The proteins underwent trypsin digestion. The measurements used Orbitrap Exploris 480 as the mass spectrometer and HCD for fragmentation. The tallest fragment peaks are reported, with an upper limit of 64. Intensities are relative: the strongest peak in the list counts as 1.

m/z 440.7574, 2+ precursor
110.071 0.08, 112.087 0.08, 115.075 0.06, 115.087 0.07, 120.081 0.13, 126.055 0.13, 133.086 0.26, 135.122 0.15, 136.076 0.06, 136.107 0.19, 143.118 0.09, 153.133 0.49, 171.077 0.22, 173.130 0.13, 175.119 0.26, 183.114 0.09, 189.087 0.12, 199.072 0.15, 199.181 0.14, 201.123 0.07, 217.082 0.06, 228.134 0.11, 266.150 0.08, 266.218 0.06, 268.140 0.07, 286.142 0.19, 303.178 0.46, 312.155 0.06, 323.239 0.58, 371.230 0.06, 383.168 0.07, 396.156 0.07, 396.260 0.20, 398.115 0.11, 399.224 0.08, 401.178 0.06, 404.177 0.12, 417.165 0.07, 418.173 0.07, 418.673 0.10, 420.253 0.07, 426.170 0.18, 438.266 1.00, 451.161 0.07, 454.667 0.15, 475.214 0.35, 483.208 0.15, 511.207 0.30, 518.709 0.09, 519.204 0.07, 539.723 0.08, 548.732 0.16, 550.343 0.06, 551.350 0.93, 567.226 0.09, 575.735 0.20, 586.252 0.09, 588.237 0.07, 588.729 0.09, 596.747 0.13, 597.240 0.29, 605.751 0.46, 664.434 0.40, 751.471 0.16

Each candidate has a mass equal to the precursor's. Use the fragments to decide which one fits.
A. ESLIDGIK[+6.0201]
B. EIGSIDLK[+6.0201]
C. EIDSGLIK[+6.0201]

A. Matches (b and y ions) = 8 for A, 3 for B and 3 for C.

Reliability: 99%
Marked peaks: 438.27 y4, 551.35 y5, 323.24 y3, 153.13 y1, 664.43 y6, 286.14 int(IDG), 136.11 y1-NH3, 751.47 y7, 135.12 y1-H2O, 199.07 b2-H2O, 189.09 a2, 399.22 int(LIDG), 420.25 y4-H2O, 266.22 y2, 312.16 b3-H2O, 217.08 b2